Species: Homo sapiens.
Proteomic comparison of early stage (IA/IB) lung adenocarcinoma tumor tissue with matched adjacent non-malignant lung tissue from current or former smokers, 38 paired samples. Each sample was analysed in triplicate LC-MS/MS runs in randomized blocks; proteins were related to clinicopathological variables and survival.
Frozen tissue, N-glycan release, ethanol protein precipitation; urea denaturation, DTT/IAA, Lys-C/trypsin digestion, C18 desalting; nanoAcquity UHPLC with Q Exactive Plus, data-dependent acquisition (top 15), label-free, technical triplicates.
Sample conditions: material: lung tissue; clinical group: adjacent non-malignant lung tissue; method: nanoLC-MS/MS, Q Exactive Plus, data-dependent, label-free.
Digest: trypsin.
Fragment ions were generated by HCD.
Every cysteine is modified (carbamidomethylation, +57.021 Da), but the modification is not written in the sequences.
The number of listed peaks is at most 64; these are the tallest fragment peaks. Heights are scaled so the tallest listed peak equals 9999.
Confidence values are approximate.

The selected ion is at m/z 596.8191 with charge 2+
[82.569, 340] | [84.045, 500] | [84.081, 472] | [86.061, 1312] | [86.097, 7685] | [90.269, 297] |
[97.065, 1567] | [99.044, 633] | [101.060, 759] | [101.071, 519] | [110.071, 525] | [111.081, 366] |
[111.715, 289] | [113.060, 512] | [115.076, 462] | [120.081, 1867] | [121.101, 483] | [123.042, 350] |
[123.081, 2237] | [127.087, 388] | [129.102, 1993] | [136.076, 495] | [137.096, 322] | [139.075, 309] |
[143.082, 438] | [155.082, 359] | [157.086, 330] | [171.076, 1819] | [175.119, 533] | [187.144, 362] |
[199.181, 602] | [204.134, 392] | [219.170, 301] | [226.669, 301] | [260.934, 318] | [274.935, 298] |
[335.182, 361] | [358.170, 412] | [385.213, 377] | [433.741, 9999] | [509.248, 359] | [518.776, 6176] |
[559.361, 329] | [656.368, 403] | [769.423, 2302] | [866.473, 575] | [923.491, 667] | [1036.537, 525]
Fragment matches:
175.119 y1
769.423 y6
385.213 y6^2
866.473 y7
433.741 y7^2
171.076 b1
656.368 b5-H2O
143.082 a1
84.045 imm. Q-NH3
86.097 imm. L/I
101.071 imm. Q
110.071 imm. H
Candidates, best first: {"(ac)-QRPLHLACR": "65%"}
Precursor neutral mass: 1191.624 Da